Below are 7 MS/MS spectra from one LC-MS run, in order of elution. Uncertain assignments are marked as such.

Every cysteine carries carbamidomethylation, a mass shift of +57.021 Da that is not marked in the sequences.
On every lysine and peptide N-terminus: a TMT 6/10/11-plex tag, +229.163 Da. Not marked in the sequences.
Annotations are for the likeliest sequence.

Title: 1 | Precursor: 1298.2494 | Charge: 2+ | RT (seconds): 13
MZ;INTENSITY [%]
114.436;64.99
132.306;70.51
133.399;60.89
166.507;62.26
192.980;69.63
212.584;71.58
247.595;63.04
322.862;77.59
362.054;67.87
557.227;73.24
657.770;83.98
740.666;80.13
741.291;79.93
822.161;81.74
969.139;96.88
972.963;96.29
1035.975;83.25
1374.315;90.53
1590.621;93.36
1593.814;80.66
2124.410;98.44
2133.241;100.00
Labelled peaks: none
Proposed peptide: unknown

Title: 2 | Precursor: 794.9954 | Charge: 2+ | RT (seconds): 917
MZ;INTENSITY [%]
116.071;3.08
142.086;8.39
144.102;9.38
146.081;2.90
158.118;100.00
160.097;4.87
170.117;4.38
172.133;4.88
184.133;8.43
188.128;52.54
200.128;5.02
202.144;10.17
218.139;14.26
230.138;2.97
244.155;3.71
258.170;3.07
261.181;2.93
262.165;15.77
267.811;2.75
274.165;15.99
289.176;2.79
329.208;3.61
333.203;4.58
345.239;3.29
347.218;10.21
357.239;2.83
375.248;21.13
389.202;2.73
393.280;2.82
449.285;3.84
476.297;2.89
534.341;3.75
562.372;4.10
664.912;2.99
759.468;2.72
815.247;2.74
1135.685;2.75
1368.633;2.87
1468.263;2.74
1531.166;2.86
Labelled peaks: none
Proposed peptide: none found

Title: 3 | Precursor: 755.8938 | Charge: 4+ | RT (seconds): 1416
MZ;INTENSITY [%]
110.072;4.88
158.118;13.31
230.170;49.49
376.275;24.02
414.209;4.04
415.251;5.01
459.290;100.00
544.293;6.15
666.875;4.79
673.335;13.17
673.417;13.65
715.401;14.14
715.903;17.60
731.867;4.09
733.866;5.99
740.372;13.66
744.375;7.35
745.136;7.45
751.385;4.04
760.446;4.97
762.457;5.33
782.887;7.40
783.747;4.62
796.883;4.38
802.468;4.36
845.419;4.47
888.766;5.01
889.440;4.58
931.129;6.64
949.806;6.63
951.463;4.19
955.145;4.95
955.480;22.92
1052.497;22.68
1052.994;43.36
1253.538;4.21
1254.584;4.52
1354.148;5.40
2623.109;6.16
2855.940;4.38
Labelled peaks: tag ion (230.170), y(1) (376.275), b(2) (415.251), y(6)++ (459.290), b(3) (544.293), y(11)++ (666.875), b(4) (673.335), y(4)-NH3 (673.417), y(12)++ (715.401), y(12)++ isotope (715.903), b(11)++ (731.867), b(5) (744.375), prec-H2O++++ (751.385), b(6) (845.419), b(18)++ (1052.497), b(18)++ isotope (1052.994)
Proposed peptide: GQEEATQTTMREPAATGDVQGTRK - 90%

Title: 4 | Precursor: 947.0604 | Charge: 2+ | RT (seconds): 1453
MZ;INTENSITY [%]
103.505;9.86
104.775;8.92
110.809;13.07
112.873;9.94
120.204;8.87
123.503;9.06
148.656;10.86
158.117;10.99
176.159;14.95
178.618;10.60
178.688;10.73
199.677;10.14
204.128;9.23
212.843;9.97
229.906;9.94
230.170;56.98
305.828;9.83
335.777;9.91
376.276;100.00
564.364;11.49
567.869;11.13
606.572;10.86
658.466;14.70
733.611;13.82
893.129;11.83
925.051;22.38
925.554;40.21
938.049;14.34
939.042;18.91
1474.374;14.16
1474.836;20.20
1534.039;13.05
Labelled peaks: none
Proposed peptide: unidentified

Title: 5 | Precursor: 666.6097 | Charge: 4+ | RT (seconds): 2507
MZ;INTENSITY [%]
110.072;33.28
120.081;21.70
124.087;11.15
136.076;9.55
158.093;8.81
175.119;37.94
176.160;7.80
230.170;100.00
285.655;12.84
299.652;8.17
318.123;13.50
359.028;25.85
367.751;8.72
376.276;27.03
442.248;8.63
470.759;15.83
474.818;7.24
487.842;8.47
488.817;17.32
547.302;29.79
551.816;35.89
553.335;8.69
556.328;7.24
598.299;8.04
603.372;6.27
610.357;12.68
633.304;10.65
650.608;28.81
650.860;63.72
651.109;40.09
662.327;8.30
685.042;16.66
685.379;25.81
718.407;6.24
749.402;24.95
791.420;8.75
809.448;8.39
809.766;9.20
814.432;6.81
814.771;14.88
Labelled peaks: imm(F) (120.081), imm(Y) (136.076), y(1)-NH3 (158.093), y(1) (175.119), tag ion (230.170), y(2)-NH3 (318.123), b(2)++ (367.751), b(4)++ (488.817), y(4) (547.302), b(5)++ (553.335), b(6)++ (610.357), prec-CH4SO++++ (650.608), prec-CH4SO++++ isotope (650.860), prec-CH4SO++++ 2nd isotope (651.109), y(5) (662.327), b(8)++ (749.402)
Proposed peptide: FKLEENYDM[+15.9949]KDVLCR - 99%

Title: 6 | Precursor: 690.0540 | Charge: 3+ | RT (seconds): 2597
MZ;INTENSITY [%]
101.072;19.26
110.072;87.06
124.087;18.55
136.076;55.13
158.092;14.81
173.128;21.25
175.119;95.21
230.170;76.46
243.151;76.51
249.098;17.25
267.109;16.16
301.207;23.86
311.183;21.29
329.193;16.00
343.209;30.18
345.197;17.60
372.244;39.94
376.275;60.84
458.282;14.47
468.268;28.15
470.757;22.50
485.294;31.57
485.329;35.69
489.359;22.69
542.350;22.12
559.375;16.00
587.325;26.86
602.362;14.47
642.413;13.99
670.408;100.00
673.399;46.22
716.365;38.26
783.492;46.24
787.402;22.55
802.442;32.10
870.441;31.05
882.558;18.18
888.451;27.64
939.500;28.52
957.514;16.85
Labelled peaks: imm(Q) (101.072), y(1)-NH3 (158.092), y(1) (175.119), tag ion (230.170), y(4)++ (243.151), b(1) (301.207), int(PGR) (311.183), y(6)++ (343.209), b(2) (372.244), y(4)-NH3 (468.268), y(4) (485.294), b(3) (485.329), b(4) (542.350), a(5) (642.413), b(5) (670.408), b(6) (783.492), b(7) (882.558)
Proposed peptide: AAIGQLVQEEDSIPGRR - 95%

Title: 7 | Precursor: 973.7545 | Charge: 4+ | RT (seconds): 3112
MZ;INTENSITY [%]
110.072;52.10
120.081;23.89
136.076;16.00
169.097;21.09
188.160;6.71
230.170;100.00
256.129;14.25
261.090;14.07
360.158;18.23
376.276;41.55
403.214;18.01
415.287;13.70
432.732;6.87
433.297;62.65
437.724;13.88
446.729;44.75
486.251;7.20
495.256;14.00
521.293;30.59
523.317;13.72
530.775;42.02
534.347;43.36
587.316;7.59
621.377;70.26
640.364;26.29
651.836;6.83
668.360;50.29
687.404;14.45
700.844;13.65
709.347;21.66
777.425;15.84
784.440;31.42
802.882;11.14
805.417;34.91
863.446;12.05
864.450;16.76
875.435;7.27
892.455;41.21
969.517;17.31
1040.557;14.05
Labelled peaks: none
Proposed peptide: unknown

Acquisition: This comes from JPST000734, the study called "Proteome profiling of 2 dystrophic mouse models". Taxonomy: Mus musculus. Proteome profiling of tibialis anterior muscle from wild-type C57BL/6 mice and two dystrophin-deficient Duchenne muscular dystrophy models (mdx and mdx52) at three ages, with three mice per group. Each age was analysed as one TMT10 set containing all three genotypes, then fractionated by peptide isoelectric focusing. Recorded for this sample: strain: C57BL/6 background; material: tibialis anterior muscle; health: mixed: healthy and Duchenne muscular dystrophy models; multiplexed genotypes: wild type, mdx, mdx52 (3 mice each); fraction: IEF fraction 71. Cleaved with trypsin. Data were collected with HCD fragmentation on Q Exactive.